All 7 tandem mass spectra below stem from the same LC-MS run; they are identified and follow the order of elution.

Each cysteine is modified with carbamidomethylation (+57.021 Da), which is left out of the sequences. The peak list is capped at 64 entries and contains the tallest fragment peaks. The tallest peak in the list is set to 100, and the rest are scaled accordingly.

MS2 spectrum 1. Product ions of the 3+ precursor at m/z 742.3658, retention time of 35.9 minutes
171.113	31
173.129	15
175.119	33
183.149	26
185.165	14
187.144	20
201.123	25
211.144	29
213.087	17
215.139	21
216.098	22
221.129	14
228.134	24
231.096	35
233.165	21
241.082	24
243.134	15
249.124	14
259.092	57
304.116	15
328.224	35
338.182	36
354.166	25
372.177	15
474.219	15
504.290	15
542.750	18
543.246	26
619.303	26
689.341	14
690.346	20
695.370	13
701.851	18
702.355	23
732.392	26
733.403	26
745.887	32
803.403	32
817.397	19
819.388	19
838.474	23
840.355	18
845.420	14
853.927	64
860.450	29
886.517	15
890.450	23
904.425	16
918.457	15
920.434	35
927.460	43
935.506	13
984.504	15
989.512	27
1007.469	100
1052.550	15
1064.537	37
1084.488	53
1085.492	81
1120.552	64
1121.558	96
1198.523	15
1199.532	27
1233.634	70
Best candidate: EELFTDTGVLLSTEEEREK, probability 99%
Peaks accounted for:
171.113	31	?
173.129	15	?
175.119	33	?
183.149	26	?
185.165	14	?
187.144	20	?
201.123	25	?
211.144	29	?
213.087	17	?
215.139	21	?
216.098	22	?
221.129	14	?
228.134	24	?
231.096	35	a2
233.165	21	?
241.082	24	b2-H2O
243.134	15	?
249.124	14	?
259.092	57	b2
304.116	15	?
328.224	35	?
338.182	36	?
354.166	25	b3-H2O
372.177	15	b3
474.219	15	?
504.290	15	?
542.750	18	?
543.246	26	?
619.303	26	?
689.341	14	?
690.346	20	y5
695.370	13	y12 2+
701.851	18	?
702.355	23	?
732.392	26	?
733.403	26	?
745.887	32	y13 2+
803.403	32	y14 2+
817.397	19	?
819.388	19	y6
838.474	23	?
840.355	18	?
845.420	14	y15-NH3 2+
853.927	64	y15 2+
860.450	29	?
886.517	15	?
890.450	23	?
904.425	16	?
918.457	15	y16-H2O 2+
920.434	35	y7
927.460	43	y16 2+
935.506	13	?
984.504	15	?
989.512	27	?
1007.469	100	y8
1052.550	15	?
1064.537	37	?
1084.488	53	?
1085.492	81	?
1120.552	64	y9
1121.558	96	?
1198.523	15	?
1199.532	27	?
1233.634	70	y10

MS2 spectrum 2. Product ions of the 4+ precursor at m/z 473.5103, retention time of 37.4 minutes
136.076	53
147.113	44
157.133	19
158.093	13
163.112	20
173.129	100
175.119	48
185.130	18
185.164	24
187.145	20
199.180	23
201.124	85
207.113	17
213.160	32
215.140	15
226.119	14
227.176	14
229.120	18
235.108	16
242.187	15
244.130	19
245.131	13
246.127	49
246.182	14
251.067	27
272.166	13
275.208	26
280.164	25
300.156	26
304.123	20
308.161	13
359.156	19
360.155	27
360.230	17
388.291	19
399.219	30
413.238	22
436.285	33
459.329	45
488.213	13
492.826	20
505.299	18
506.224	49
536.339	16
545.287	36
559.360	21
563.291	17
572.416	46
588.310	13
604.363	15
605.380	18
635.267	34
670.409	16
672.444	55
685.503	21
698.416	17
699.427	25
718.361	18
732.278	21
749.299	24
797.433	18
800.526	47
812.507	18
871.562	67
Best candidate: KDDFENASLADILALKK, probability 99%
Peaks accounted for:
136.076	53	?
147.113	44	y1
157.133	19	?
158.093	13	?
163.112	20	?
173.129	100	?
175.119	48	?
185.130	18	?
185.164	24	?
187.145	20	?
199.180	23	?
201.124	85	?
207.113	17	?
213.160	32	?
215.140	15	?
226.119	14	b2-H2O
227.176	14	?
229.120	18	?
235.108	16	?
242.187	15	?
244.130	19	b2
245.131	13	?
246.127	49	?
246.182	14	?
251.067	27	?
272.166	13	?
275.208	26	y2
280.164	25	?
300.156	26	internal LAD
304.123	20	?
308.161	13	?
359.156	19	b3
360.155	27	?
360.230	17	?
388.291	19	y3
399.219	30	?
413.238	22	internal LADI
436.285	33	y8 2+
459.329	45	y4
488.213	13	b4-H2O
492.826	20	y9 2+
505.299	18	?
506.224	49	b4
536.339	16	y10 2+
545.287	36	?
559.360	21	?
563.291	17	?
572.416	46	y5
588.310	13	y16 3+
604.363	15	?
605.380	18	?
635.267	34	b5
670.409	16	?
672.444	55	?
685.503	21	y6
698.416	17	?
699.427	25	?
718.361	18	?
732.278	21	b6-NH3
749.299	24	?
797.433	18	?
800.526	47	y7
812.507	18	?
871.562	67	y8

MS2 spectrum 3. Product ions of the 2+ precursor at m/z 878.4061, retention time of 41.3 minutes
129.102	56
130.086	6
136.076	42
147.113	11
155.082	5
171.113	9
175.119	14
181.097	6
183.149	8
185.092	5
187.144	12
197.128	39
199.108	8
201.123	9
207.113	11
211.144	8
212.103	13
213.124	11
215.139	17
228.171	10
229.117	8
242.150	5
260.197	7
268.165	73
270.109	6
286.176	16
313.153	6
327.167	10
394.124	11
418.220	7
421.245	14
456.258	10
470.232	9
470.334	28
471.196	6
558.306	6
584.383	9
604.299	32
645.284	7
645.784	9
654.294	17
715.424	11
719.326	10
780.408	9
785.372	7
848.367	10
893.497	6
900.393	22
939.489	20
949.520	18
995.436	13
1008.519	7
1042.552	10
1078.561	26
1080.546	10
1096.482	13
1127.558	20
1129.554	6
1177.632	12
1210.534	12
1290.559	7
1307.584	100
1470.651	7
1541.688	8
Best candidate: ITAYPNTFEDWGWR, probability 99%
Peaks accounted for:
129.102	56	?
130.086	6	?
136.076	42	Y immonium
147.113	11	?
155.082	5	?
171.113	9	?
175.119	14	y1
181.097	6	?
183.149	8	?
185.092	5	?
187.144	12	a2
197.128	39	b2-H2O
199.108	8	?
201.123	9	?
207.113	11	?
211.144	8	?
212.103	13	internal PN
213.124	11	?
215.139	17	b2
228.171	10	?
229.117	8	?
242.150	5	?
260.197	7	?
268.165	73	b3-H2O
270.109	6	?
286.176	16	b3
313.153	6	internal PNT
327.167	10	?
394.124	11	?
418.220	7	y3
421.245	14	?
456.258	10	?
470.232	9	?
470.334	28	?
471.196	6	?
558.306	6	?
584.383	9	?
604.299	32	y4
645.284	7	y10-H2O 2+
645.784	9	y10-NH3 2+
654.294	17	y10 2+
715.424	11	?
719.326	10	y5
780.408	9	?
785.372	7	?
848.367	10	y6
893.497	6	?
900.393	22	?
939.489	20	?
949.520	18	?
995.436	13	y7
1008.519	7	?
1042.552	10	?
1078.561	26	?
1080.546	10	?
1096.482	13	y8
1127.558	20	?
1129.554	6	?
1177.632	12	?
1210.534	12	y9
1290.559	7	y10-NH3
1307.584	100	y10
1470.651	7	y11
1541.688	8	y12
Apparently also in the isolation window: VKPGISDLSDDPTQVEAYMNPLLK (3+), giving y1 (147.11) | b2 (228.17) | y2 (260.20) | y4 (470.33) | y8 (949.52) | y9 (1078.56) | b11 (1127.56) | y10 (1177.63)

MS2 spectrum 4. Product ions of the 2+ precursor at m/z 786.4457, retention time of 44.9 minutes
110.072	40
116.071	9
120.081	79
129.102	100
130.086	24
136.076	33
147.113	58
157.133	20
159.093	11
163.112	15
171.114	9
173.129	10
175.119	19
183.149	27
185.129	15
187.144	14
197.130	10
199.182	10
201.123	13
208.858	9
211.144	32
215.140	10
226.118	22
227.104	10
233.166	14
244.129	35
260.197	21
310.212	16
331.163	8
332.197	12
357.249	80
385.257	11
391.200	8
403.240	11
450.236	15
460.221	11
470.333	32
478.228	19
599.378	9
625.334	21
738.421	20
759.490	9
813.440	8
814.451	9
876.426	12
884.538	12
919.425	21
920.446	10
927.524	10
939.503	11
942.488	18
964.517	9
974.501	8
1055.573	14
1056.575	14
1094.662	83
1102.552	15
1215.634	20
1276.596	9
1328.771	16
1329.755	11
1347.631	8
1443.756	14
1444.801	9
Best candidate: KDSFPLVWELPLK, probability 99%
Peaks accounted for:
110.072	40	?
116.071	9	?
120.081	79	F immonium
129.102	100	y1-H2O
130.086	24	y1-NH3
136.076	33	?
147.113	58	y1
157.133	20	?
159.093	11	W immonium
163.112	15	?
171.114	9	?
173.129	10	?
175.119	19	?
183.149	27	internal PL-CO
185.129	15	?
187.144	14	?
197.130	10	?
199.182	10	?
201.123	13	?
208.858	9	?
211.144	32	internal PL
215.140	10	?
226.118	22	b2-H2O
227.104	10	b2-NH3
233.166	14	?
244.129	35	b2
260.197	21	y2
310.212	16	internal PLV
331.163	8	b3
332.197	12	?
357.249	80	y3
385.257	11	?
391.200	8	?
403.240	11	?
450.236	15	a4
460.221	11	b4-H2O
470.333	32	y4
478.228	19	b4
599.378	9	y5
625.334	21	internal PLVWE
738.421	20	internal PLVWEL
759.490	9	?
813.440	8	?
814.451	9	?
876.426	12	?
884.538	12	y7
919.425	21	?
920.446	10	?
927.524	10	?
939.503	11	?
942.488	18	?
964.517	9	?
974.501	8	?
1055.573	14	?
1056.575	14	?
1094.662	83	y9
1102.552	15	b9
1215.634	20	b10
1276.596	9	?
1328.771	16	y11
1329.755	11	?
1347.631	8	?
1443.756	14	?
1444.801	9	?

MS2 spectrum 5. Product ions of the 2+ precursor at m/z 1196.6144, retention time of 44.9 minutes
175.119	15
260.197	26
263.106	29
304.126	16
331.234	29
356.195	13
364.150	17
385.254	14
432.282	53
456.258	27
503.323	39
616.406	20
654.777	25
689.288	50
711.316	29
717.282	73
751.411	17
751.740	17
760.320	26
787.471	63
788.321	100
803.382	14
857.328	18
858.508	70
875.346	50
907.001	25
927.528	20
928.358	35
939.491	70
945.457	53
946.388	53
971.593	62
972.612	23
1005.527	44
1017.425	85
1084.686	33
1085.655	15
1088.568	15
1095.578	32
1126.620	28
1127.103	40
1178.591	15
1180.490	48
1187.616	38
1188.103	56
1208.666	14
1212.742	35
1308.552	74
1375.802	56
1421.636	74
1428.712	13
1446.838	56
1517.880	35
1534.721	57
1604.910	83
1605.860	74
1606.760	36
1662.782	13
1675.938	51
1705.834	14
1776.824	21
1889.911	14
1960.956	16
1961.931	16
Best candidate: SEFTDHASAAYQILAGNLATAIK, probability 99%
Peaks accounted for:
175.119	15	?
260.197	26	y2
263.106	29	?
304.126	16	?
331.234	29	y3
356.195	13	internal LAGN
364.150	17	b3
385.254	14	?
432.282	53	y4
456.258	27	?
503.323	39	y5
616.406	20	y6
654.777	25	b12 2+
689.288	50	a6
711.316	29	b13 2+
717.282	73	b6
751.411	17	?
751.740	17	?
760.320	26	?
787.471	63	y8
788.321	100	b7
803.382	14	b15 2+
857.328	18	b8-H2O
858.508	70	y9
875.346	50	b8
907.001	25	y18 2+
927.528	20	?
928.358	35	?
939.491	70	?
945.457	53	b18 2+
946.388	53	b9
971.593	62	y10
972.612	23	?
1005.527	44	?
1017.425	85	b10
1084.686	33	y11
1085.655	15	?
1088.568	15	y21 2+
1095.578	32	?
1126.620	28	?
1127.103	40	?
1178.591	15	?
1180.490	48	b11
1187.616	38	precursor-H2O 2+
1188.103	56	precursor-NH3 2+
1208.666	14	?
1212.742	35	y12
1308.552	74	b12
1375.802	56	y13
1421.636	74	b13
1428.712	13	?
1446.838	56	y14
1517.880	35	y15
1534.721	57	b14
1604.910	83	y16
1605.860	74	?
1606.760	36	?
1662.782	13	b16
1675.938	51	y17
1705.834	14	?
1776.824	21	b17
1889.911	14	b18
1960.956	16	b19
1961.931	16	?

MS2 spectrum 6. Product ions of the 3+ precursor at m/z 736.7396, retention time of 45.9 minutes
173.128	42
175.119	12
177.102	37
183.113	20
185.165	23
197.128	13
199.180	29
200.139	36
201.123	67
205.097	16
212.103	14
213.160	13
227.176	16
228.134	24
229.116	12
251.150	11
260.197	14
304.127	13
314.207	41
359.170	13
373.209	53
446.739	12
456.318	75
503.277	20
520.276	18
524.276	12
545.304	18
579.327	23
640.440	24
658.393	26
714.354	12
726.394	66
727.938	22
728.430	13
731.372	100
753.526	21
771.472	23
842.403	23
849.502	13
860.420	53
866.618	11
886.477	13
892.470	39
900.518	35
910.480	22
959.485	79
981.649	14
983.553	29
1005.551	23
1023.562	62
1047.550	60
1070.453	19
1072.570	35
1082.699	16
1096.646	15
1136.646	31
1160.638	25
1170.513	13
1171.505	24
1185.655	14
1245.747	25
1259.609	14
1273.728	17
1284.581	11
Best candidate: LHSQLFPSIILVEPNFPEK, probability 99%
Peaks accounted for:
173.128	42	?
175.119	12	?
177.102	37	?
183.113	20	?
185.165	23	internal LV-CO
197.128	13	?
199.180	29	internal II-CO
200.139	36	?
201.123	67	?
205.097	16	?
212.103	14	internal PN
213.160	13	internal LV
227.176	16	internal II
228.134	24	?
229.116	12	?
251.150	11	b2
260.197	14	?
304.127	13	?
314.207	41	?
359.170	13	internal PNF
373.209	53	y3
446.739	12	b8-H2O 2+
456.318	75	?
503.277	20	b9-H2O 2+
520.276	18	y4
524.276	12	?
545.304	18	?
579.327	23	b5
640.440	24	?
658.393	26	?
714.354	12	y6-NH3
726.394	66	b6
727.938	22	?
728.430	13	?
731.372	100	y6
753.526	21	?
771.472	23	?
842.403	23	y7-H2O
849.502	13	?
860.420	53	y7
866.618	11	?
886.477	13	?
892.470	39	b8-H2O
900.518	35	?
910.480	22	b8
959.485	79	y8
981.649	14	?
983.553	29	?
1005.551	23	b9-H2O
1023.562	62	b9
1047.550	60	?
1070.453	19	?
1072.570	35	y9
1082.699	16	?
1096.646	15	?
1136.646	31	b10
1160.638	25	?
1170.513	13	?
1171.505	24	?
1185.655	14	y10
1245.747	25	?
1259.609	14	?
1273.728	17	?
1284.581	11	?
Apparently also in the isolation window: TVLIM[Oxidation]ELINNVAK (2+), giving b2 (201.12) | b3 (314.21) | y5 (545.30) | y6 (658.39) | y7 (771.47) | y8 (900.52) | y9 (1047.55) | y10 (1160.64) | y11 (1273.73)

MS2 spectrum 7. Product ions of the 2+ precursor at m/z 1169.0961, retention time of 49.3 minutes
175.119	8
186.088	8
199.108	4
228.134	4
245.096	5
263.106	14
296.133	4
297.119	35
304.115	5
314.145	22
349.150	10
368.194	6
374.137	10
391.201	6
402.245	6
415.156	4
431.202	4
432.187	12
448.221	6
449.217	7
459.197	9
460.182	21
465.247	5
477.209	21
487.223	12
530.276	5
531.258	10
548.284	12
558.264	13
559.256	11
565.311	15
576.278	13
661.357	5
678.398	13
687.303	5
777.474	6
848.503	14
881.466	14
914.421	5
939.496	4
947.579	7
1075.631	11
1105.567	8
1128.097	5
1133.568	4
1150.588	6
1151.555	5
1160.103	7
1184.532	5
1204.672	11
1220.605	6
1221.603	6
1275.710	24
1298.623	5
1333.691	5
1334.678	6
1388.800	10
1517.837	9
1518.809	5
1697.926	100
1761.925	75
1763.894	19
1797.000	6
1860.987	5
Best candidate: QGQYVPM[Oxidation]EIAEQVAVIYAGVR, probability 99%
Peaks accounted for:
175.119	8	y1
186.088	8	b2
199.108	4	?
228.134	4	internal QV
245.096	5	internal PM[Oxidation]
263.106	14	?
296.133	4	b3-H2O
297.119	35	b3-NH3
304.115	5	?
314.145	22	b3
349.150	10	internal GQY
368.194	6	?
374.137	10	internal PM[Oxidation]E
391.201	6	internal QYV
402.245	6	y4
415.156	4	?
431.202	4	?
432.187	12	?
448.221	6	internal GQYV
449.217	7	a4
459.197	9	b4-H2O
460.182	21	b4-NH3
465.247	5	?
477.209	21	b4
487.223	12	internal PM[Oxidation]EI
530.276	5	?
531.258	10	?
548.284	12	y5-NH3
558.264	13	b5-H2O
559.256	11	b5-NH3
565.311	15	y5
576.278	13	b5
661.357	5	?
678.398	13	y6
687.303	5	internal PM[Oxidation]EIAE
777.474	6	y7
848.503	14	y8
881.466	14	y16 2+
914.421	5	?
939.496	4	?
947.579	7	y9
1075.631	11	y10
1105.567	8	?
1128.097	5	?
1133.568	4	?
1150.588	6	?
1151.555	5	?
1160.103	7	precursor-H2O 2+
1184.532	5	?
1204.672	11	y11
1220.605	6	?
1221.603	6	?
1275.710	24	y12
1298.623	5	?
1333.691	5	?
1334.678	6	?
1388.800	10	y13
1517.837	9	y14
1518.809	5	?
1697.926	100	y16-CH4SO
1761.925	75	y16
1763.894	19	?
1797.000	6	y17-CH4SO
1860.987	5	y17

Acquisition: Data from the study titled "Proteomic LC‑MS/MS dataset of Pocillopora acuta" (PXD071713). Sample from Pocillopora acuta. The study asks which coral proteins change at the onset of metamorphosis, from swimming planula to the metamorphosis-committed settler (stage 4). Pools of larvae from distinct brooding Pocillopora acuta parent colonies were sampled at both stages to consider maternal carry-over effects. Sample details: material: whole larvae (pool of 10); time: stage 4 settler. Enzyme used for proteolysis: trypsin. Acquired on Q Exactive HF with HCD.